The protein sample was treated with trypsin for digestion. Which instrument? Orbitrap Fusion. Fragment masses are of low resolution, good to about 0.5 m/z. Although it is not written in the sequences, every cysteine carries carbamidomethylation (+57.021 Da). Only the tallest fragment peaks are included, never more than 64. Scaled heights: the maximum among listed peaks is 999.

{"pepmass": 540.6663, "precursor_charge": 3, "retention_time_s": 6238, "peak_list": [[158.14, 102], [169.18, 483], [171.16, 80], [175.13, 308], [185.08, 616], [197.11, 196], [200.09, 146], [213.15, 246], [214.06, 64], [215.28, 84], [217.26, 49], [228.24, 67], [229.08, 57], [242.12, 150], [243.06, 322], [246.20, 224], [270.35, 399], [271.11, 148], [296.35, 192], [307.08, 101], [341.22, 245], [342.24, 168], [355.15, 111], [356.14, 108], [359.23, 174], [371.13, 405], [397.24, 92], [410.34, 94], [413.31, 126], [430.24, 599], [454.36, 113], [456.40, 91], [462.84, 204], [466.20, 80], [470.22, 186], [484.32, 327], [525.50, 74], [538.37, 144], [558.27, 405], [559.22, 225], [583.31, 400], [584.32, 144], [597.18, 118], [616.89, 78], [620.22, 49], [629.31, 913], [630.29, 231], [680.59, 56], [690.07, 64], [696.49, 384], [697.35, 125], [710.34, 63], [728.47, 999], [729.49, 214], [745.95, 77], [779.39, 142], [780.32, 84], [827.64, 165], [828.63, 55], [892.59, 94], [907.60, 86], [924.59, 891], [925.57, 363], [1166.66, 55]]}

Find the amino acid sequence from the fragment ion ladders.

Precursor: m/z 540.6663; charge: 3+; neutral mass: 1618.977 Da.

y series, reading in from the C-terminus, initial value water plus a proton (19.018):
y1 175.13: +156.11 = R
y2 246.20: +71.07 = A
y3 359.23: +113.03 = L/I
y4 430.24: +71.01 = A
y5 558.27: +128.03 = K/Q
y6 629.31: +71.04 = A
y7 728.47: +99.16 = V
y8 827.64: +99.17 = V
y9 924.59: +96.95 = P
y11 1166.66: +242.07 = possibly E + L/I, or K/Q + N
From the last y ion up to MH+: 453.32 = a gap, left open

b series, read from the N-terminus, beginning at a proton (1.007):
b2 213.15: +212.14 = possibly D + P, or L/I + V
b? 341.22: +128.07 = possibly K/Q, or A + G
b? 454.36: +113.14 = L/I
b? 583.31: +128.95 = E
b? 696.49: +113.18 = L/I
b? 892.59: +196.10 = possibly P + V

These singly charged ions give only part of the sequence: (212.14 Da)(128.07 Da)LELPVVA(K/Q)ALAR. Mass does not tell L from I, so L stands for either.

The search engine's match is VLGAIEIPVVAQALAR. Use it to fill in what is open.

The gap of 212.14 is VL, calculated 212.152.
The gap of 128.07 is GA, calculated 128.059.
Peptide mass: 1618.977 Da (calculated).

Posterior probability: 0.99
What each peak is:
158.14 → y1-NH3
175.13 → y1
185.08 → a2
213.15 → b2
228.24 → y2-H2O
242.12 → a3
246.20 → y2
341.22 → b4
359.23 → y3
397.24 → b8++
413.31 → y4-NH3
430.24 → y4
454.36 → b5
462.84 → y9++
558.27 → y5
583.31 → b6
584.32 → b6 13C
629.31 → y6
630.29 → y6 13C
696.49 → b7
697.35 → b7 13C
728.47 → y7
729.49 → y7 13C
827.64 → y8
828.63 → y8 13C
892.59 → b9
924.59 → y9
925.57 → y9 13C
1166.66 → y11